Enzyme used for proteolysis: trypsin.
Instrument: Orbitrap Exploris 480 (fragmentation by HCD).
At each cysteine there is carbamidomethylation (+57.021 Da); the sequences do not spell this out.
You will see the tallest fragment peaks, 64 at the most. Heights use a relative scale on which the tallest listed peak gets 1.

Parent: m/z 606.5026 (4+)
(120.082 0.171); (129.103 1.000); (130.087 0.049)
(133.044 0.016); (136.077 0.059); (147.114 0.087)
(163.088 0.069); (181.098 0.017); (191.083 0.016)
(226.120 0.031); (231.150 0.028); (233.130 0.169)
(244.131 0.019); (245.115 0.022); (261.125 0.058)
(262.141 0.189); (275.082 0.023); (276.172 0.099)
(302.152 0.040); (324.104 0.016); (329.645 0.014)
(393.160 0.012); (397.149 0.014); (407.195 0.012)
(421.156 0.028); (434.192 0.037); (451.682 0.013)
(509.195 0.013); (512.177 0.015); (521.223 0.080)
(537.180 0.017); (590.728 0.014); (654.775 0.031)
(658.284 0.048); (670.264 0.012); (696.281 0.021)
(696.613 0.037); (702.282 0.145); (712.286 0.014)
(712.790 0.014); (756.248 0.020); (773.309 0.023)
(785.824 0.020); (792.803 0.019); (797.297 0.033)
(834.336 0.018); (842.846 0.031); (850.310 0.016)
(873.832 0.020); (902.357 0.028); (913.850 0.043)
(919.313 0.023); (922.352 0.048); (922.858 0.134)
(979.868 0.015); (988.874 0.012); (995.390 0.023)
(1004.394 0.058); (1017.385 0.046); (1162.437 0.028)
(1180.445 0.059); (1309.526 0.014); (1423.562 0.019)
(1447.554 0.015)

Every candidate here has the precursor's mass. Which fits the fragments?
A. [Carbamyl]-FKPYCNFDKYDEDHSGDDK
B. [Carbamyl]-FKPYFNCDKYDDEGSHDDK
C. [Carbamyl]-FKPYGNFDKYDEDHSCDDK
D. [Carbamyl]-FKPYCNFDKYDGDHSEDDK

A, sequence [Carbamyl]-FKPYCNFDKYDEDHSGDDK. A count of matched b and y ions gives 22 for A, 17 for B, 6 for C and 17 for D.

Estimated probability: 85%
Assigned peaks: 120.082 imm(F) | 129.103 y_1-H2O | 130.087 y_1-NH3 | 133.044 imm(C(cam)) | 136.077 imm(Y) | 147.114 y_1 | 163.088 a_1 | 191.083 b_1 | 233.130 PY-CO internal | 244.131 y_2-H2O | 245.115 y_2-NH3 | 261.125 PY internal | 262.141 y_2 | 275.082 CN internal | 302.152 b_2-NH3 | 324.104 YC internal | 329.645 y_6^2+ | 397.149 DHSG internal | 407.195 DKY internal | 421.156 PYC internal | 434.192 y_4 | 451.682 y_8^2+ | 509.195 y_9^2+ | 521.223 y_5 | 537.180 CNFD internal | 590.728 y_10^2+ | 654.775 y_11^2+ | 658.284 y_6 | 702.282 y_17^3+ | 712.286 y_12^2+ | 712.790 y_12^2+ isotope | 773.309 y_7 | 785.824 y_13^2+ | 797.297 PYCNFD internal | 834.336 y_14-NH3^2+ | 842.846 y_14^2+ | 902.357 y_8 | 913.850 y_15-H2O^2+ | 922.858 y_15^2+ | 995.390 y_16-H2O^2+ | 1004.394 y_16^2+ | 1017.385 y_9 | 1162.437 y_10-H2O | 1180.445 y_10 | 1423.562 y_12